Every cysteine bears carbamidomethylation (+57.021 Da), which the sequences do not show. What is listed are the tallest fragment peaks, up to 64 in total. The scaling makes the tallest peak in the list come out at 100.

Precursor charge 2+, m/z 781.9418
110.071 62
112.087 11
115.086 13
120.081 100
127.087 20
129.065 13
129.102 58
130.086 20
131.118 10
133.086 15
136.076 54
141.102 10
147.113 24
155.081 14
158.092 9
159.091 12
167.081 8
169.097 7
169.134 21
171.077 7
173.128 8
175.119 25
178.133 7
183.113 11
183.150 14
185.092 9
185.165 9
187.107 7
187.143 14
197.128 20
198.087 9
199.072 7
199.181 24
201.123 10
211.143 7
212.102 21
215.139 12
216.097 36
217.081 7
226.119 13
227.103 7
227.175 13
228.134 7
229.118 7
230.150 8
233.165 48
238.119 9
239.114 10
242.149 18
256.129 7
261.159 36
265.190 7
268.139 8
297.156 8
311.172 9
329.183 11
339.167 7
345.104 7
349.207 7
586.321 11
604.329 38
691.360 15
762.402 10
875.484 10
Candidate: FLLQSVIASPGTTTK
Estimated confidence: high, 99%
Mods: none
Chemical formula: C71H119N17O22
Calculated monoisotopic mass: 1561.8716 Da
Mass error: -1.6 ppm
Share of listed intensity explained: 39%
Bonds covered: 7 of 14
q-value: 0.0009
Neutral mass: 1561.869 Da
Order taken from the database: F1-L2, L3-V6, P10-T12
Assignments: [(120.081, "immonium F"), (129.102, "y1-H2O"), (130.086, "y1-NH3"), (147.113, "y1"), (230.150, "y2-H2O"), (233.165, "a2"), (238.119, "internal-ASP-H2O"), (256.129, "internal-ASP"), (261.159, "b2"), (311.172, "internal-LQS-H2O"), (329.183, "internal-LQS"), (349.207, "y3"), (586.321, "y6-H2O"), (604.329, "y6"), (691.360, "y7"), (762.402, "y8"), (875.484, "y9")]

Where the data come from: The peptides come from proteins digested with trypsin. The fragmentation method was HCD.